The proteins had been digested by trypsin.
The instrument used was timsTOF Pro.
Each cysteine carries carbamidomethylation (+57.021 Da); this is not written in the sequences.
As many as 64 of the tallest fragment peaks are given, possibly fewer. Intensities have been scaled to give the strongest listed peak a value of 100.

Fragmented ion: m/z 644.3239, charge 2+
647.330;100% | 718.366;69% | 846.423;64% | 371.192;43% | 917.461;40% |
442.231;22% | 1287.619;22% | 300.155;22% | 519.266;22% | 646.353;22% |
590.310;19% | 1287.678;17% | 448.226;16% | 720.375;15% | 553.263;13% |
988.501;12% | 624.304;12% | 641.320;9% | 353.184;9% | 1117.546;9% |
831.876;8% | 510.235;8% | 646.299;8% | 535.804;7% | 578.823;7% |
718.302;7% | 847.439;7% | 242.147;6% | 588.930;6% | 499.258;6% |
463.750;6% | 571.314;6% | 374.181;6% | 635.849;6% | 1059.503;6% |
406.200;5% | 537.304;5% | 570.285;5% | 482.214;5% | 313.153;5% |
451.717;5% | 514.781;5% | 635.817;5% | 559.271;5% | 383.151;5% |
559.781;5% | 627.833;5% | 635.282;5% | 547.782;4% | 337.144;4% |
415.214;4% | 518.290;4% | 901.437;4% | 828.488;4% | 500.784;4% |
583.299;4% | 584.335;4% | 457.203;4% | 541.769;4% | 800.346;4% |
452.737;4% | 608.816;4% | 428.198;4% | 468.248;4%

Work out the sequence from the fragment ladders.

The precursor has m/z 644.3239 and charge 2+, which gives a neutral mass of 1286.633 Da.

y ions in order from the C-terminus, measured from water plus a proton (19.018):
y? 448.226: +429.208 = a gap, not read here
y? 519.266: +71.040 = A
y? 590.310: +71.044 = A
y? 647.330: +57.020 = G
y? 718.366: +71.036 = A
y? 846.423: +128.057 = Q
y? 917.461: +71.038 = A
y? 988.501: +71.040 = A
y? 1117.546: +129.045 = E
Subtract the last y ion from the whole peptide (MH+): 170.09 = a gap that could be A + V, or G + L/I

Series: b; read from: N-terminus; start: a proton (1.007):
b? 300.155: +299.148 = a gap that could be L/I + W
b? 371.192: +71.037 = A
b? 442.231: +71.039 = A
b? 570.285: +128.054 = Q
b? 641.320: +71.035 = A

Putting the steps together: (170.09 Da)EAAQAGAA(429.208 Da). This is not a full sequence.

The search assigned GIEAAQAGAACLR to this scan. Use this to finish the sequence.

GI weighs 170.106, for the gap of 170.09.
C(+57.02)LR weighs 429.216, for the gap of 429.208.
Peptide mass: 1286.640 Da (calculated).

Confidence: near certain
Fragment ions:
mz,ion
300.155,b3
353.184,b4-H2O
371.192,b4
442.231,b5
448.226,y3
519.266,y4
553.263,b6-NH3
559.271,y11 2+
570.285,b6
590.310,y5
624.304,b7-NH3
635.817,parent-NH3 2+
641.320,b7
647.330,y6
718.366,y7
846.423,y8
917.461,y9
988.501,y10
1117.546,y11